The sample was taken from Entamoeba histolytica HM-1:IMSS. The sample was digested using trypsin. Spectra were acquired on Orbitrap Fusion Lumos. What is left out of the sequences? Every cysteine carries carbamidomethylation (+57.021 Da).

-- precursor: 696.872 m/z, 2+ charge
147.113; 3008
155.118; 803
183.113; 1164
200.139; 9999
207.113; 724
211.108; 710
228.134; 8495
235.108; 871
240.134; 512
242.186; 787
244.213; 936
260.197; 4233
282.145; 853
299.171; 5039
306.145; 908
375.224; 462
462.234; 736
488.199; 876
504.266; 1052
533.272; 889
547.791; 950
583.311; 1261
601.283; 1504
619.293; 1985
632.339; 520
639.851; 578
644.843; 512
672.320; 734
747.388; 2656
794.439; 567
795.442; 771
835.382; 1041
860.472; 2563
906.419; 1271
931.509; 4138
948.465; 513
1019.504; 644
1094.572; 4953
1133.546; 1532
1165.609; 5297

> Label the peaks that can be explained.
147.113: y1 +K, 260.197: y2 +L, 375.224: y3 +D, 504.266: y4 +E, 619.293: y5 +D, 747.388: y6 +K, 860.472: y7 +I, 931.509: y8 +A, 1094.572: y9 +Y, 547.791: y9^2+, 1165.609: y10 +A, 583.311: y10^2+, 639.851: y11^2+ +L, 228.134: b2 +NL, 299.171: b3 +A, 462.234: b4 +Y, 533.272: b5 +A, 1133.546: b10, 242.186: y2-18, 601.283: y5-18, 211.108: b2-17, 282.145: b3-17, 200.139: a2, 207.113: internal-AY-28, 235.108: internal-AY, 306.145: internal-AYA, 488.199: internal-KDED

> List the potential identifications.
NLAYAIKDEDLK - 99%

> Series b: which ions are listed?
b2, b3, b4, b5 and b10.

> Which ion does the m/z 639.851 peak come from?
The peak at m/z 639.851 is y11^2+: the last 11 residues (LAYAIKDEDLK), charge 2+.

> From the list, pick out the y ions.
y1, y2, y3, y4, y5, y6, y7, y8, y9, y10 and y11.